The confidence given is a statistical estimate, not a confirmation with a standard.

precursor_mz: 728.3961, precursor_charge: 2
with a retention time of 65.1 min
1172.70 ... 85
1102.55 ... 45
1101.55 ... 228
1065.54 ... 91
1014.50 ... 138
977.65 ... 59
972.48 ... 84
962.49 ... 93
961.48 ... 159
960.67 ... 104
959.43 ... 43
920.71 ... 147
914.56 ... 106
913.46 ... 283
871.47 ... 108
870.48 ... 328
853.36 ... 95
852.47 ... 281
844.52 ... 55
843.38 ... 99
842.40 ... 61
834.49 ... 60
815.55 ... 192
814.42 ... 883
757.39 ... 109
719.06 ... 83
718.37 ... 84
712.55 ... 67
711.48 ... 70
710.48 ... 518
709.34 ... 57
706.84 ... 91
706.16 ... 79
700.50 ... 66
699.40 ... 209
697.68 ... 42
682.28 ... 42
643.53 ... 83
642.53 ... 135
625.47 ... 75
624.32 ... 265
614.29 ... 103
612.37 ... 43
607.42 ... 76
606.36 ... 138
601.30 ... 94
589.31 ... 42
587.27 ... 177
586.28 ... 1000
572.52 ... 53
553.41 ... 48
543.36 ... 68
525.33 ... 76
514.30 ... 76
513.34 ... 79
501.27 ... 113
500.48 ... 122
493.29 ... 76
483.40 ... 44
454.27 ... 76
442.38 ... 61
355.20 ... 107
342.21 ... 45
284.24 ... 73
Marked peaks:
586.28: y6
814.42: y8
870.48: b9
913.46: y9
852.47: b9-H2O
624.32: b7-H2O
1101.55: y11
699.40: y7
815.55: y8 13C
587.27: y6 13C
1014.50: y10
757.39: b8
871.47: b9 13C
355.20: b4
914.56: y9 13C
853.36: b9-H2O 13C
1172.70: y12
525.33: b6-H2O
625.47: b7-H2O 13C
284.24: b3
543.36: b6
700.50: y7 13C
442.38: b5
1102.55: y11 13C
682.28: y7-NH3
Rank 1: AVLASTVDIPDAAGR
Match probability: 99%
PTMs: none; Chemical formula: C62H106N18O22; Calculated mass: 1454.7729 Da; Share of listed intensity explained: 59%; Cleavages seen: 7 of 14; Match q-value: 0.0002; Taxon: Myxococcus xanthus; Measured neutral mass: 1454.778 Da; Residues whose order the peaks leave open: A1-L3, P10-R15

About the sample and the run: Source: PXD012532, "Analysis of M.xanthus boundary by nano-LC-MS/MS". Sample source (organism): Myxococcus xanthus DK 1622. Sample conditions: strain: DK1622; material: colony cells from interaction zone; medium: CTT agar (1.5%); pairing: wild type with wild type (non-boundary); genotype: wild type. Proteins were subjected to digestion with trypsin. Tandem mass spectra were obtained on LTQ Orbitrap Velos by means of CID fragmentation. Expect fragment mass errors of up to 0.5 m/z.